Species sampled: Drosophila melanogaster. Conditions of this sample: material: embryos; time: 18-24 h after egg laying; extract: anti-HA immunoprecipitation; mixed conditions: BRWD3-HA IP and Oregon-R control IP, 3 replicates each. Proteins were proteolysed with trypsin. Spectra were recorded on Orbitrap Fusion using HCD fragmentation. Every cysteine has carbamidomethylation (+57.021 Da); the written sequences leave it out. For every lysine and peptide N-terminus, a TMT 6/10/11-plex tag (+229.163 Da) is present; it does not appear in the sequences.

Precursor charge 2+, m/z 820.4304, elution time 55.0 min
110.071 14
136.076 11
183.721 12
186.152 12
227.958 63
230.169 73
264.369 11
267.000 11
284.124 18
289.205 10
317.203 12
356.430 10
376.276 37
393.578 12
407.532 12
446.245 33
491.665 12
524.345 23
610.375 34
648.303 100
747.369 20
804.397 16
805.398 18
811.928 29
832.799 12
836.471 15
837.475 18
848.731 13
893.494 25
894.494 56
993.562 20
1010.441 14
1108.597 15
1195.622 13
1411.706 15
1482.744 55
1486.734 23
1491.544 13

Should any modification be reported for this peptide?
Negative.

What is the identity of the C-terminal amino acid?
Residue: lysine (K).

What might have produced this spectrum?
1. SESDVGPESFK: 99%

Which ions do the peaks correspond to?
intact tag at 230.169; GPE internal at 284.124; a(1) at 289.205; b(1) at 317.203; y(1) at 376.276; b(2) at 446.245; y(3) at 610.375; b(4) at 648.303; b(5) at 747.369; b(6) at 804.397; parent-NH3²⁺ at 811.928; y(5) at 836.471; y(6) at 893.494

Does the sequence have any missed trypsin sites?
No.